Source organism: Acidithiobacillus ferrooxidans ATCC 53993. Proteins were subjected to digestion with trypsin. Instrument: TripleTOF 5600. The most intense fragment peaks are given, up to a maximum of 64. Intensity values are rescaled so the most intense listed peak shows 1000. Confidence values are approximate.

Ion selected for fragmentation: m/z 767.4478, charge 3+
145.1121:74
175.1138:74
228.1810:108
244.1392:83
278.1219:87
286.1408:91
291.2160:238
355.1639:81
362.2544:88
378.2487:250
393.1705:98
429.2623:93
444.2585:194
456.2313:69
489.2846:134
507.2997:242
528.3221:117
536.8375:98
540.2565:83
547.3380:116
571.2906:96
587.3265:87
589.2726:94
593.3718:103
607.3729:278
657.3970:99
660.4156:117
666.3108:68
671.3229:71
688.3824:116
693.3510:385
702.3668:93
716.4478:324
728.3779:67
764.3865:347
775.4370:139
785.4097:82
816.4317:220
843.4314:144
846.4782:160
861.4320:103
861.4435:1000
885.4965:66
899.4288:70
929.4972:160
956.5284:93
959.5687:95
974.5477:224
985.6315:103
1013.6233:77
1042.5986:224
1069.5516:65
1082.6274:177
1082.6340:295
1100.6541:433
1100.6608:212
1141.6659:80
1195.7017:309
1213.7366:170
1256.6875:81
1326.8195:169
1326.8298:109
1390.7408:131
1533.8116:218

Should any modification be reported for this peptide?
Yes, it carries an iTRAQ 4-plex tag on the N-terminus, an iTRAQ 4-plex tag on K4 and an iTRAQ 4-plex tag on K18.

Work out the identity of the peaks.
y1 +K[iTRAQ4plex]	291.2160
y2 +S	378.2487
y5 +GEE	693.3510
y6 +A	764.3865
y7 +P	861.4435
b3 +[iTRAQ4plex]-ALD	444.2585
b4 +K[iTRAQ4plex]	716.4478
b7 +PSL	1013.6233
b8 +S	1100.6541
b9 +I	1213.7366
b9++	607.3729
b10 +I	1326.8195
y3-H2O	489.2846
y7-H2O	843.4314
y8-H2O	956.5284
b8-H2O	1082.6340
a7	985.6315
internal PAGE	355.1639

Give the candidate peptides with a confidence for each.
#1 [iTRAQ4plex]-ALDK[iTRAQ4plex]PSLSIILPAGEESK[iTRAQ4plex]	99%

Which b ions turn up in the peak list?
b3, b4, b7, b8, b9 and b10.

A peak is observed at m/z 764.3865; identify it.
The m/z 764.3865 peak is y6, meaning the last 6 residues (AGEESK), charge 1+.